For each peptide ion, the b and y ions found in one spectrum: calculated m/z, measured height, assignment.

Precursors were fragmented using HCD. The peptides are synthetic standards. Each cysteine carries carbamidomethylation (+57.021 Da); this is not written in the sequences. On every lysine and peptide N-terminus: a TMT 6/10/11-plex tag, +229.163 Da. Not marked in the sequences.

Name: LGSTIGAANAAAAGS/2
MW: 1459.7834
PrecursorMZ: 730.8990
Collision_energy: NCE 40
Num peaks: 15
106.05 5 y_1
163.07 10 y_2
234.11 5 y_3
305.15 2 y_4
343.25 14 b_1
400.28 14 b_2
487.31 14 b_3
588.36 65 b_4
701.44 52 b_5
758.46 100 b_6
829.50 79 b_7
900.54 59 b_8
1014.58 22 b_9
1085.62 8 b_10
1156.65 5 b_11

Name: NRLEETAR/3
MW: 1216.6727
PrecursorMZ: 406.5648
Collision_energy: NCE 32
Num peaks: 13
175.12 100 y_1
246.16 23 y_2
250.66 53 b_2^2+
344.21 20 b_1
347.20 60 y_3
371.72 35 b_4^2+
436.25 44 b_5^2+
437.74 11 y_7^2+
476.25 76 y_4
486.77 80 b_6^2+
522.29 54 b_7^2+
605.29 73 y_5
718.37 35 y_6

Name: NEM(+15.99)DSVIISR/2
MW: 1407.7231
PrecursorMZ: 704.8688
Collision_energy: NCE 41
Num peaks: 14
175.12 60 y_1
262.15 17 y_2
344.21 36 b_1
375.24 12 y_3
473.26 32 b_2
488.32 11 y_4
587.39 10 y_5
620.29 3 b_3
674.42 100 y_6
735.32 8 b_4
789.45 23 y_7
822.35 11 b_5
921.42 16 b_6
1034.50 5 b_7

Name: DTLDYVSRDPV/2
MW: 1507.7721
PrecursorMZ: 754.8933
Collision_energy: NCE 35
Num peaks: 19
215.14 27 y_2
330.17 6 y_3
345.20 25 b_1
446.24 10 b_2
486.27 2 y_4
559.33 6 b_3
573.30 4 y_5
590.31 16 b_8^2+
647.83 100 b_9^2+
672.37 3 y_6
674.36 56 b_4
696.35 3 b_10^2+
835.43 31 y_7
837.42 17 b_5
936.49 9 b_6
950.46 7 y_8
1023.52 3 b_7
1063.54 3 y_9
1164.59 9 y_10

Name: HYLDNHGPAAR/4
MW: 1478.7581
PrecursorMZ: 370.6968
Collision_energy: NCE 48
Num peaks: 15
175.12 54 y_1
184.12 11 b_1^2+
207.63 5 y_4^2+
246.16 10 y_2
265.65 2 b_2^2+
304.67 2 y_6^2+
317.19 31 y_3
367.23 100 b_1
379.71 5 b_4^2+
414.25 23 y_4
471.27 29 y_5
530.29 22 b_2
608.33 3 y_6
643.38 2 b_3
758.40 5 b_4

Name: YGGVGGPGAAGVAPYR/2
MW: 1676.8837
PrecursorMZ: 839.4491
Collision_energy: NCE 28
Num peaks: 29
175.12 43 y_1
393.23 100 b_1
435.24 56 y_3
450.26 38 b_2
506.27 37 y_4
507.28 53 b_3
508.27 9 y_11^2+
605.34 8 y_5
606.34 76 b_4
662.36 20 y_6
663.37 42 b_5
720.39 50 b_6
733.40 17 y_7
804.44 12 y_8
817.44 5 b_7
861.46 5 y_9
874.46 13 b_8
945.50 23 b_9
958.51 35 y_10
1015.53 27 y_11
1016.54 26 b_10
1072.55 77 y_12
1073.56 46 b_11
1171.62 13 y_13
1172.63 39 b_12
1228.64 22 y_14
1243.66 55 b_13
1285.66 67 y_15
1503.78 10 b_15

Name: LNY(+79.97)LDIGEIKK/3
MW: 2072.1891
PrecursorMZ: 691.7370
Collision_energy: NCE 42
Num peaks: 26
343.25 66 b_1
367.27 11 y_2^2+
376.28 83 y_1
423.81 35 y_3^2+
457.30 49 b_2
488.33 14 y_4^2+
516.84 39 y_5^2+
573.39 100 y_6^2+
630.90 13 y_7^2+
687.44 11 y_8^2+
700.33 30 b_3
808.96 4 y_9^2+
813.41 14 b_4
846.62 10 y_3
849.47 16 b_10^2+
865.98 8 y_10^2+
928.44 76 b_5
975.66 4 y_4
1032.68 25 y_5
1041.52 9 b_6
1098.54 5 b_7
1145.77 6 y_6
1227.59 11 b_8
1260.79 8 y_7
1340.67 4 b_9
1373.88 4 y_8

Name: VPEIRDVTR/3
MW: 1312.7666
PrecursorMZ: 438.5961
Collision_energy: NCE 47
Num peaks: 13
175.12 52 y_1
276.17 11 y_2
323.69 3 y_5^2+
329.24 100 b_1
375.24 31 y_3
380.23 19 y_6^2+
412.76 3 b_5^2+
426.29 4 b_2
470.28 10 b_6^2+
490.26 18 y_4
493.27 6 y_8^2+
555.33 19 b_3
668.42 2 b_4